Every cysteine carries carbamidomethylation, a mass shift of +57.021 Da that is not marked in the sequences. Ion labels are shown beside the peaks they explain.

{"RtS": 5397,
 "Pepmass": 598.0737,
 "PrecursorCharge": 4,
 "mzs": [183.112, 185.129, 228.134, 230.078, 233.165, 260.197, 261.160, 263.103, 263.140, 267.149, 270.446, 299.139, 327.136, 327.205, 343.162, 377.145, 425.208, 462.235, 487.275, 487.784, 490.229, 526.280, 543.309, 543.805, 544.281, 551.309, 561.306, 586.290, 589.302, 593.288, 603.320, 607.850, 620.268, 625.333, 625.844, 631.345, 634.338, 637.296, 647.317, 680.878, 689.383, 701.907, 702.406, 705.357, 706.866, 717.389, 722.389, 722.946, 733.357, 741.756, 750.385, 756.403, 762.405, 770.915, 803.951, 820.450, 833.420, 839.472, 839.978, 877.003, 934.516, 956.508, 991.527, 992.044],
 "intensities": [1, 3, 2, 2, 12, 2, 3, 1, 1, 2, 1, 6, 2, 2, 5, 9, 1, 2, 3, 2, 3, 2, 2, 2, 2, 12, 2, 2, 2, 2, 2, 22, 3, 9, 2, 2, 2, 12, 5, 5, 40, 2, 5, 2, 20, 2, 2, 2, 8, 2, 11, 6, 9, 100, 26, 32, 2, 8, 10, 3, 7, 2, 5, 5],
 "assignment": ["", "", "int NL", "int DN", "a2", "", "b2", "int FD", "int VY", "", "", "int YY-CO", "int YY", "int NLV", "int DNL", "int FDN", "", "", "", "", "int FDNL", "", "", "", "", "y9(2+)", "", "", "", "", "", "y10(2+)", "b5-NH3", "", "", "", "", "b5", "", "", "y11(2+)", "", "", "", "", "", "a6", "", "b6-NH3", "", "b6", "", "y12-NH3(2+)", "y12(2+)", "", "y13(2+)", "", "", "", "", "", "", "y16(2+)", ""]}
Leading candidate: LFFDNLVYYIQTVREGRQK
Probability correct: 0.99
Formula: C111H169N29O30
Error: +2.8 ppm
Share of listed intensity explained: 65%
Taxon: Homo sapiens

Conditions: Origin (species): Homo sapiens. Experimental condition: strain: U2OS; treatment: hydroxyurea; time: 2 h; extract: His10-SUMO-2 conjugate purification (denaturing). Protease: trypsin. Fragment ions were generated by HCD.